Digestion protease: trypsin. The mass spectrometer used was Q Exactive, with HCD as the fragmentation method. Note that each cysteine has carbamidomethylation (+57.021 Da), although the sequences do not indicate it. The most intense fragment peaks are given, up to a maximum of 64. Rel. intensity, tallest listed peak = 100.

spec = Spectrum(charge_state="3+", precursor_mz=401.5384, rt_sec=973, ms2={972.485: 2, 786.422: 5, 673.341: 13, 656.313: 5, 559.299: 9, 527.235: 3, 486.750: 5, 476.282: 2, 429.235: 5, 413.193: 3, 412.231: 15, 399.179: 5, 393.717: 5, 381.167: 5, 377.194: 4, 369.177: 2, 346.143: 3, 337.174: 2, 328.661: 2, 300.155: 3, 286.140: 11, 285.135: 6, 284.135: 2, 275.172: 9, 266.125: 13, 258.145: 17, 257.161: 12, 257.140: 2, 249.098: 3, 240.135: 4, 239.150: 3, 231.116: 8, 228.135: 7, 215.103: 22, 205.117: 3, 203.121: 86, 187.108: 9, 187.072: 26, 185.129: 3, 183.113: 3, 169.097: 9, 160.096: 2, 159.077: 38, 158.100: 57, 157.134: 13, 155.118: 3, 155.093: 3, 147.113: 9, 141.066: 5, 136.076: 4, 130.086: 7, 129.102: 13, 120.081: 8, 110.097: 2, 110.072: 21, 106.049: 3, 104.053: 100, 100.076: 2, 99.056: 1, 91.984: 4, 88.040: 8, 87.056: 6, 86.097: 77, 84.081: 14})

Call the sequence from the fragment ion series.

For precursor m/z 401.5384 and charge 3+: neutral mass 1201.593 Da.

Reading from the C-terminal end, the y series starts at water plus a proton (19.018):
y1 147.113: +128.095 = K
y2 275.172: +128.059 = Q
y3 412.231: +137.059 = H
y4 559.299: +147.068 = F
y5 673.341: +114.042 = N
y6 786.422: +113.081 = L/I
y 972.485: +186.063 = possibly W, or A + D, or E + G
From the final y ion to the full peptide (MH+): 230.12 = possibly M + V

The b series is read from the N-terminus and starts from a proton (1.007):
b2 231.116: +230.109 = possibly E + T, or M + V
b3 346.143: +115.027 = D

From b 346.143, y 786.422 and the neutral mass: 71.04 = A

That gives [230.109 Da]DALNFHQK; these steps do not settle the rest. L = Leu or Ile.

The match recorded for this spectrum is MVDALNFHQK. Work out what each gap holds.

The gap of 230.109 is MV, calculated 230.109.
Calculated mass 1201.591 Da; observed 1201.593 Da.

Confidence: 99%
Fragment matches: Imm-K-NH3 at 84.081, Imm-L/I at 86.097, Imm-N at 87.056, Imm-D at 88.040, Imm-M at 104.053, Imm-H at 110.072, Imm-F at 120.081, y1-H2O at 129.102, y1-NH3 at 130.086, y1 at 147.113, int AL-CO at 157.134, int DA-CO at 159.077, int AL at 185.129, int DA at 187.072, int VD-CO at 187.108, a2 at 203.121, int VD at 215.103, int LN at 228.135, b2 at 231.116, int FH-CO at 257.140, y2-H2O at 257.161, y2-NH3 at 258.145, int HQ at 266.125, y2 at 275.172, int FH at 285.135, int VDA at 286.140, int DAL at 300.155, y5-NH3²⁺ at 328.661, y5²⁺ at 337.174, b3 at 346.143, y6²⁺ at 393.717, int NFH at 399.179, y3 at 412.231, int FHQ at 413.193, y7²⁺ at 429.235, y8²⁺ at 486.750, int NFHQ at 527.235, y4 at 559.299, y5-NH3 at 656.313, y5 at 673.341, y6 at 786.422, y8 at 972.485